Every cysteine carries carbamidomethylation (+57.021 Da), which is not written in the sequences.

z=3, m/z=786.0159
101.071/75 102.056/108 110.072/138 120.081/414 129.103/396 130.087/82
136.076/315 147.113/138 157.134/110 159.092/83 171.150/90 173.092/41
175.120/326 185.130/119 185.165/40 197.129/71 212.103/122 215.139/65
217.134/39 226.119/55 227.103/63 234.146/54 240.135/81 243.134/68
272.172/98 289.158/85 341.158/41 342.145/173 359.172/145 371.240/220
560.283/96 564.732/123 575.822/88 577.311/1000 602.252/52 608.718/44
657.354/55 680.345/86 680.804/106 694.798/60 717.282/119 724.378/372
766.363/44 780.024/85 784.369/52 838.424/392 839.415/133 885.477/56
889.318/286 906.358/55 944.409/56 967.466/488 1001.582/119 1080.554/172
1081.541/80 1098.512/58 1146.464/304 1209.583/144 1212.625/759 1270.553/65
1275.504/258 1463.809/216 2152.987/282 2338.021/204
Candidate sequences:
1. SDNREDGDKEELENFPFSAR with an M+1 precursor [fairly confident, 90%]
Mods: none; Matched intensity: 53%; Organism: Trypanosoma brucei; Precursor neutral mass: 2355.026 Da (M+1 peak)
Fragment annotation:
102.06,imm. E
120.08,imm. F
175.12,y1+
215.14,internal-EL-CO
243.13,internal-EL
289.16,y5++
359.17,internal-NFP
560.28,y5-NH3+
564.73,b10-H2O++
577.31,y5+
602.25,b5+
694.80,b12++
717.28,b6+
724.38,y6+
780.02,parent-NH3+++
838.42,y7+
889.32,b8+
967.47,y8+
1080.55,y9+
1146.46,b10+
1209.58,y10+
1275.50,b11+
2152.99,y18+

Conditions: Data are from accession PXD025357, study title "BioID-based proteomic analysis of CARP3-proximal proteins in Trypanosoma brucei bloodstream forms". Material from Trypanosoma brucei was analysed. The sample: material: cells; time: bloodstream form. Enzyme: trypsin. The data come from Q Exactive. Peaks come from MaxQuant's processed lists, in which most multiply charged fragments are given as 1+.